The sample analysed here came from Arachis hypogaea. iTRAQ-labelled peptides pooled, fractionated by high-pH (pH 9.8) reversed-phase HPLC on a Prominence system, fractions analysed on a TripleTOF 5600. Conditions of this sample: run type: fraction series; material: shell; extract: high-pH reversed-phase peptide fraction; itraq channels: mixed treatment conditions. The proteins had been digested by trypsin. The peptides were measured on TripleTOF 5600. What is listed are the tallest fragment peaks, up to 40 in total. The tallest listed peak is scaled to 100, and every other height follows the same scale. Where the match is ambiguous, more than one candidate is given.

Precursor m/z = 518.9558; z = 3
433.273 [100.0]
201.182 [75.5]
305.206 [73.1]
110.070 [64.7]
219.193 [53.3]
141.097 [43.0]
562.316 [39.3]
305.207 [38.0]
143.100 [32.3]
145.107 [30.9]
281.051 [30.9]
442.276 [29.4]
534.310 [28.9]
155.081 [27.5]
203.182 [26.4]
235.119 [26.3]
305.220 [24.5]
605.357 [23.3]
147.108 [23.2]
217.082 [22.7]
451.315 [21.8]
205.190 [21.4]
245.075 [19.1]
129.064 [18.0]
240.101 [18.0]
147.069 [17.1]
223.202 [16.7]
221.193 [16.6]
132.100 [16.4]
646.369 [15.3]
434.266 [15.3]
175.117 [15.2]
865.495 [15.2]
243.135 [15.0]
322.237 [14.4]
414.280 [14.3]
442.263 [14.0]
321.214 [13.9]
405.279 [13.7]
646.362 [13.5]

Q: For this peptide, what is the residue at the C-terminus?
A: L/I (leucine or isoleucine).

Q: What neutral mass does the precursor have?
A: 1553.846 Da, i.e. (m/z − 1.00728) × 3.

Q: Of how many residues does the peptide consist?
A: The peptide is 8 residues long.

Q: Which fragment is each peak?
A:
- 132.100: y1
- 865.495: y5
- 433.273: b1
- 562.316: b2
- 243.135: y2-H2O
- 405.279: a1
- 534.310: a2
- 605.357: int. GK[iTRAQ8plex]D

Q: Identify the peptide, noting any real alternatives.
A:
* [iTRAQ8plex]-QEQGK[iTRAQ8plex]DEL | firm

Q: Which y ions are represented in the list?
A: y1 and y5.

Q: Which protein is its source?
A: Protein disulfide-isomerase (Ahy_A07g033739, A0A445C9Y8), residues 502 to 509.

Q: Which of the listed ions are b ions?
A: b1 and b2.

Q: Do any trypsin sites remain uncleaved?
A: After K5; 1 in total.